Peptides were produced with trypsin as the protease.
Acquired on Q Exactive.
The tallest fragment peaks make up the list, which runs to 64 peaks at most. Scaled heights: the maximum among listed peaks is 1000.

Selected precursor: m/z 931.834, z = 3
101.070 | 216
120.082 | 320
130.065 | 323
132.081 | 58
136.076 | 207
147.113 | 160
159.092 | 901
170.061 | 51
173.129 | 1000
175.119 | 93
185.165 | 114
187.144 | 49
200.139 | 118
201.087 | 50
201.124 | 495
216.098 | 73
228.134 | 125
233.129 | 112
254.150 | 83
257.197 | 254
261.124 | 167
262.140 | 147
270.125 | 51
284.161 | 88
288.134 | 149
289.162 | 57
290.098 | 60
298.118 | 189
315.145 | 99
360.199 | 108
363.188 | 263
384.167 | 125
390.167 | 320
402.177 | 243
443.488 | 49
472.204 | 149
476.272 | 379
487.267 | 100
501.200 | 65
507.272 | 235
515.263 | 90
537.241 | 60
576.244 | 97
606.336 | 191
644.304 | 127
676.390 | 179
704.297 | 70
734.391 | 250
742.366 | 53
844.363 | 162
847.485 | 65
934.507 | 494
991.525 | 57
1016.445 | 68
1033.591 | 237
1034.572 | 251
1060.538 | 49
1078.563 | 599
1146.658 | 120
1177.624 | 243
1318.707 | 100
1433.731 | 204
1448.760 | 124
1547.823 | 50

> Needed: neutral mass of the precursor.
2792.480 Da; that is (m/z − 1.00728) times 3.

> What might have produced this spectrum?
TVFGTSLAEVNKLDGDIVSLQVFAGGR
Est. probability: 99%
Close rivals: nothing close

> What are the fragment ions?
175.119 is y1 | 289.162 is y3 | 360.199 is y4 | 507.272 is y5 | 606.336 is y6 | 734.391 is y7 | 847.485 is y8 | 934.507 is y9 | 1033.591 is y10 | 1146.658 is y11 | 1318.707 is y13 | 1433.731 is y14 | 201.124 is b2 | 173.129 is a2 | 101.070 is Imm-Q | 120.082 is Imm-F
Another precursor seems to contribute: WTNIEPYEWQGTLVSSDLSILTDK (3+), giving 147.113 is y1 | 262.140 is y2 | 288.134 is b2 | 363.188 is y3 | 402.177 is b3 | 476.272 is y4 | 515.263 is b4 | 644.304 is b5 | 676.390 is y6 | 991.525 is y9 | 1078.563 is y10 | 1177.624 is y11